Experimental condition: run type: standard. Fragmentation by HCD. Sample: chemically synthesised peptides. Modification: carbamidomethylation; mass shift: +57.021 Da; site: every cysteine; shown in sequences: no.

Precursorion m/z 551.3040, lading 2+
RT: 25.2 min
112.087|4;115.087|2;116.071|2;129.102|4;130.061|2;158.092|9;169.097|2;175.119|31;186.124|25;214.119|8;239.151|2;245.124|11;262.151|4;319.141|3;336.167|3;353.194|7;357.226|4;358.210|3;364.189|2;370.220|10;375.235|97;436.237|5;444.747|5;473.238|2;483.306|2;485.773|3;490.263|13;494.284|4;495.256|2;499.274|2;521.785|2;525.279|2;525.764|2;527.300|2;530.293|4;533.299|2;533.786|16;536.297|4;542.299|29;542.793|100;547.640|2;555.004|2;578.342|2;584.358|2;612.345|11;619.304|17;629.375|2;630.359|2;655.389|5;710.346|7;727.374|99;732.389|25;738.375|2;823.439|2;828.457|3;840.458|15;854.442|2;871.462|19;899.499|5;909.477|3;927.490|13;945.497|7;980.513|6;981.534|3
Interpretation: NVRIEDLSR
Probability: 99%
Formula: C45H80N16O16
Theoretical neutral mass: 1100.5938 Da
Precursor error: -0.3 ppm
Explained intensity: 86%
Peaks accounted for:
112.087|4 (immonium R-NH3);115.087|2 (unassigned);116.071|2 (unassigned);129.102|4 (unassigned);130.061|2 (unassigned);158.092|9 (y1-NH3);169.097|2 (unassigned);175.119|31 (y1);186.124|25 (a2);214.119|8 (b2);239.151|2 (unassigned);245.124|11 (y2-NH3);262.151|4 (y2);319.141|3 (unassigned);336.167|3 (unassigned);353.194|7 (b3-NH3);357.226|4 (y3-H2O);358.210|3 (y3-NH3);364.189|2 (b6^2+);370.220|10 (b3);375.235|97 (y3);436.237|5 (y7-NH3^2+);444.747|5 (y7^2+);473.238|2 (y4-NH3);483.306|2 (b4);485.773|3 (y8-NH3^2+);490.263|13 (y4);494.284|4 (y8^2+);495.256|2 (unassigned);499.274|2 (unassigned);521.785|2 (unassigned);525.279|2 (unassigned);525.764|2 (unassigned);527.300|2 (unassigned);530.293|4 (unassigned);533.299|2 (unassigned);533.786|16 (unassigned);536.297|4 (unassigned);542.299|29 (precursor-H2O^2+);542.793|100 (precursor-NH3^2+);547.640|2 (unassigned);555.004|2 (unassigned);578.342|2 (unassigned);584.358|2 (unassigned);612.345|11 (b5);619.304|17 (y5);629.375|2 (unassigned);630.359|2 (unassigned);655.389|5 (unassigned);710.346|7 (b6-NH3);727.374|99 (b6);732.389|25 (y6);738.375|2 (unassigned);823.439|2 (b7-NH3);828.457|3 (unassigned);840.458|15 (b7);854.442|2 (unassigned);871.462|19 (y7-NH3);899.499|5 (a8);909.477|3 (b8-H2O);927.490|13 (b8);945.497|7 (unassigned);980.513|6 (unassigned);981.534|3 (unassigned)